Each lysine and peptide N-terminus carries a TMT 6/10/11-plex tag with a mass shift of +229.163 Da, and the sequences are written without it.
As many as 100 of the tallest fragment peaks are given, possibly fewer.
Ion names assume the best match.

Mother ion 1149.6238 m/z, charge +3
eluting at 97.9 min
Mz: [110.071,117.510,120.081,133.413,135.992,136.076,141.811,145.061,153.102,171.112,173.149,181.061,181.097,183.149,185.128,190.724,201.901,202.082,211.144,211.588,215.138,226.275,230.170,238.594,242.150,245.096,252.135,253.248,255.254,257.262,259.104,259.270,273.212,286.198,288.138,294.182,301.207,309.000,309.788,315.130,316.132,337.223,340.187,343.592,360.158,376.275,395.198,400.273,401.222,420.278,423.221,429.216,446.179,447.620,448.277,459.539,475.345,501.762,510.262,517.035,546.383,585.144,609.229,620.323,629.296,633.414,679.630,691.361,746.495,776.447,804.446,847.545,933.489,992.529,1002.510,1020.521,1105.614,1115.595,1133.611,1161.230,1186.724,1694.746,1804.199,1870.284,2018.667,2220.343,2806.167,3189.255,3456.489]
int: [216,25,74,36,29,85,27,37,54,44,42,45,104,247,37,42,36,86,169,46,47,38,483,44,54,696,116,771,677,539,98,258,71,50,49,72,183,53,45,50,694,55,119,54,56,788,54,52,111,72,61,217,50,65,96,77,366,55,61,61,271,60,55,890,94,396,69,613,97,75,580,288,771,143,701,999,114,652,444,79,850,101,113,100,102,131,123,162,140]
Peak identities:
y1 376.275
y2 475.345
y3 546.383
y4 633.414
y5 746.495
y6 847.545
y9 1186.724
b1 301.207
b2 448.277
b4 620.323
b5 691.361
b6 804.446
b7 933.489
b8 1020.521
b9 1133.611
b8-H2O 1002.510
b9-H2O 1115.595
a1 273.212
a2 420.278
a6 776.447
a8 992.529
a9 1105.614
int(SG) 145.061
int(GL) 171.112
int(IP-CO) 183.149
int(AL) 185.128
int(NS) 202.082
int(IP) 211.144
int(TL) 215.138
int(LQ) 242.150
int(PM[Oxidation]) 245.096
int(NSG) 259.104
int(AEN) 315.130
int(PM[Oxidation]A) 316.132
int(PIE) 340.187
int(IPM[Oxidation]A) 429.216
int(PM[Oxidation]ALAE) 629.296
immonium F 120.081
tag ion 230.170
Proposed sequence: AFGDALESIPM[Oxidation]ALAENSGLQPIETLSAVK
Confidence in the match: 99%
Formula: C147[13C]8H254N34[15N]2O49S | Monoisotopic mass: 3445.8420 Da | Precursor mass error: +2.2 ppm | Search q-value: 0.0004 | Precursor neutral mass: 3445.850 Da | Stretches of unproven order: G3-D4, P10-Q20, P21-E23

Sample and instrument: The sample originates from Lathyrus oleraceus subsp. oleraceus. The sample: material: seed protein isolate. Digestion: trypsin. The instrument in this experiment was Q Exactive.